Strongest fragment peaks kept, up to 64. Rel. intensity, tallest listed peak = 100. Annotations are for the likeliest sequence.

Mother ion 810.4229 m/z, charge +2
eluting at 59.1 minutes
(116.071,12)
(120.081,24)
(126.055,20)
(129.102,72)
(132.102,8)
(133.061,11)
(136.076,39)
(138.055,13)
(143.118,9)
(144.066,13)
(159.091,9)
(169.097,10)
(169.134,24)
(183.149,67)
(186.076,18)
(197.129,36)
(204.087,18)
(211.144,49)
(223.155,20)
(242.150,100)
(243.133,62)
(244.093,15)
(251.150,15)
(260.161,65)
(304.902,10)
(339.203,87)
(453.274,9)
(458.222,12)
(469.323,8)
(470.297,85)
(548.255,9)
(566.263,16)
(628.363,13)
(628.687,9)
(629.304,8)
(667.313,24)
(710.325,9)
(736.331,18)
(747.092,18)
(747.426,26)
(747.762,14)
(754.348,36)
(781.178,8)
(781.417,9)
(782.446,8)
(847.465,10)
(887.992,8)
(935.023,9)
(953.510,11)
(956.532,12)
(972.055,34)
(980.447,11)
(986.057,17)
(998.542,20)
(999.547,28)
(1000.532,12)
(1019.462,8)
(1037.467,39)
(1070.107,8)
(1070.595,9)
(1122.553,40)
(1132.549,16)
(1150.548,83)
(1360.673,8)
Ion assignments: y1 +L = 132.102; y2 +Q = 260.161; y4 +PI = 470.297; b7 = 566.263; b8 +T = 667.313; b9 +S = 754.348; b11 +PE = 980.447; b12 +G = 1037.467; b13 +I = 1150.548; b15 +PI = 1360.673; y2-H2O = 242.150; y2-NH3 = 243.133; y4-NH3 = 453.274; b7-H2O = 548.255; b9-H2O = 736.331; b12-H2O = 1019.462; b13-H2O = 1132.549; a13 = 1122.553; internal PIQ = 339.203
Suggested sequence: AAGAASHTSPEGIPIQL
How sure: firm
Modifications: none
Molecular formula: C70H114N20O24
Error: -0.1 ppm
Matched intensity: 47%
Residues the ladder does not order: A1-H7, P10-E11, P14-I15

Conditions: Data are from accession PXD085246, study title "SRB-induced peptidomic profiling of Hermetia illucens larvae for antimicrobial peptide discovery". Sample source (organism): Hermetia illucens. Recorded for this sample: material: whole larvae; time: fifth-instar larvae, 24 h after challenge; treatment: untreated control; extract: 8 M urea lysate, ultrafiltration filtrate (peptides). No protease was used to prepare these peptides. Recorded with HCD fragmentation (instrument: Q Exactive HF-X).